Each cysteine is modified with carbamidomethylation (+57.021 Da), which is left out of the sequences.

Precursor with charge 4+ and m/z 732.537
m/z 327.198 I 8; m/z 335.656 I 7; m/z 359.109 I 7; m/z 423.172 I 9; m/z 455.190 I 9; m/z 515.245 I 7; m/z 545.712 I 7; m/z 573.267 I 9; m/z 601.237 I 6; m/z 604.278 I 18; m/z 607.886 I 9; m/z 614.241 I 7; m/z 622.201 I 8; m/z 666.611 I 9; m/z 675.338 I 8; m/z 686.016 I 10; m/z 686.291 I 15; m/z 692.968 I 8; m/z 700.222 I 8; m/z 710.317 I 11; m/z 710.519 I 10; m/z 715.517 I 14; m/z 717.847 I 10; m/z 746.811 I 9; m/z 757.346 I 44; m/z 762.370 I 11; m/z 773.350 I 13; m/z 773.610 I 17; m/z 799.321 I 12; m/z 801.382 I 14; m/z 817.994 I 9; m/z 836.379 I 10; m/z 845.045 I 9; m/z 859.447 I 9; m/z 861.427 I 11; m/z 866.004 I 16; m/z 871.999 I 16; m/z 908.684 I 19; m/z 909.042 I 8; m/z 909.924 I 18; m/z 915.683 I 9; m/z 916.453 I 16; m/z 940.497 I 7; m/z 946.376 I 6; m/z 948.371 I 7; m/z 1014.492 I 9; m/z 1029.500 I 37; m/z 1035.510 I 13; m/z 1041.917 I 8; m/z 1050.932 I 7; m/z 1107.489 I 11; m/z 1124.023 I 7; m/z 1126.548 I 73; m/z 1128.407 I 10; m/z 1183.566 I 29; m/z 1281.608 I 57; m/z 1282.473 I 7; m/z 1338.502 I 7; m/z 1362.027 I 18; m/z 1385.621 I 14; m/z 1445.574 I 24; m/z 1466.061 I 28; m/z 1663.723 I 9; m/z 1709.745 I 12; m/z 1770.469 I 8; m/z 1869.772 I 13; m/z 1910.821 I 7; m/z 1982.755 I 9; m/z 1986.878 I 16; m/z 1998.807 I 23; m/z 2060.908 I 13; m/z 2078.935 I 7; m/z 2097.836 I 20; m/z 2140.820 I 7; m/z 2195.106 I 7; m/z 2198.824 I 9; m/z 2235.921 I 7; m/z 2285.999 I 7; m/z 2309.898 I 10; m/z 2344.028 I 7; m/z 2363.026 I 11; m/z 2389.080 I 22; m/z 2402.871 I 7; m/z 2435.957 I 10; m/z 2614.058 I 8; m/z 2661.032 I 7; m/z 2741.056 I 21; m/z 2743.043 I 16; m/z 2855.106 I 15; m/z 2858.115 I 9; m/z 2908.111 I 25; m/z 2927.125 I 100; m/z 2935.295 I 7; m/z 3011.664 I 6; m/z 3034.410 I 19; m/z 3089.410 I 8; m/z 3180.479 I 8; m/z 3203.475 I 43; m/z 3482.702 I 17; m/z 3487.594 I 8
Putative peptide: ADECDTHTGACLGCRDYTGGEHCER
Estimated probability: 0.90
Mods: only the fixed ones; Explained intensity: 16%; Cleavages seen: 8 of 24; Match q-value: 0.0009; Organism: Mus musculus; Precursor neutral mass: 2926.119 Da
Interpreted peaks: 545.712: y9-H2O++; 666.611: y17+++; 817.994: y21+++; 1362.027: y23-H2O++; 1709.745: y14; 1869.772: y15; 1982.755: b17; 2140.820: b19; 2235.921: y19; 2309.898: b21-NH3; 2741.056: y23; 2927.125: prec

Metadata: The analysed material came from Mus musculus. Proteolysis was carried out with trypsin. Data acquired on timsTOF Pro. Fragments with a clear isotope pattern were recalculated as singly charged ions.